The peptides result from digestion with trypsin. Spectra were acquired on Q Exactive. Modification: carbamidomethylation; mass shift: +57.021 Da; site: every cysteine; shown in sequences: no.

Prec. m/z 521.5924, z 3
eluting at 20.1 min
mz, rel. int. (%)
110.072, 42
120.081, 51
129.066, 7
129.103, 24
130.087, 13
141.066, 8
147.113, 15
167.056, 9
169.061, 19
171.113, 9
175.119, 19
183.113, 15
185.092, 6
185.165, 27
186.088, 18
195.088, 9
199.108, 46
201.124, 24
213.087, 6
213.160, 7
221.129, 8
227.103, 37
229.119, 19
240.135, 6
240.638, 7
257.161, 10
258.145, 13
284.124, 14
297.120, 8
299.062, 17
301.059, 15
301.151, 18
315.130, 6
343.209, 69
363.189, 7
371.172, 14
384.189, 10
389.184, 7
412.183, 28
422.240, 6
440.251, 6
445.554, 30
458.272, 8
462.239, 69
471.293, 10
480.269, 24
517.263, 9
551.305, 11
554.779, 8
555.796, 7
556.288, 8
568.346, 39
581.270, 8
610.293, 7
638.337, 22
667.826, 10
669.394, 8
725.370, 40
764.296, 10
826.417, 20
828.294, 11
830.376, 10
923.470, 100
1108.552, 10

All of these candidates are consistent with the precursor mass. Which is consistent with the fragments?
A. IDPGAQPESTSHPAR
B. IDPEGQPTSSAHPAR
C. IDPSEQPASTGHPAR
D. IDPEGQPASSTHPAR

B, peptide IDPEGQPTSSAHPAR.

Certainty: 99%
Fragment matches:
ion	m/z
y1	175.119
y3	343.209
y4	480.269
y4++	240.638
y5	551.305
y6	638.337
y7	725.370
y7++	363.189
y8	826.417
y9	923.470
y9++	462.239
y11	1108.552
y11++	554.779
y13++	667.826
y13+++	445.554
b2	229.119
y10-H2O++	517.263
y12-H2O++	610.293
a2	201.124
internal PT-CO	171.113
internal DP-CO	185.092
internal GQ	186.088
internal PT	199.108
internal DP	213.087
internal PE	227.103
internal PEG	284.124
internal EGQ-H2O	297.120
internal EGQ	315.130
internal GQPT	384.189
internal PEGQ	412.183
internal PTSSAH	581.270
immonium H	110.072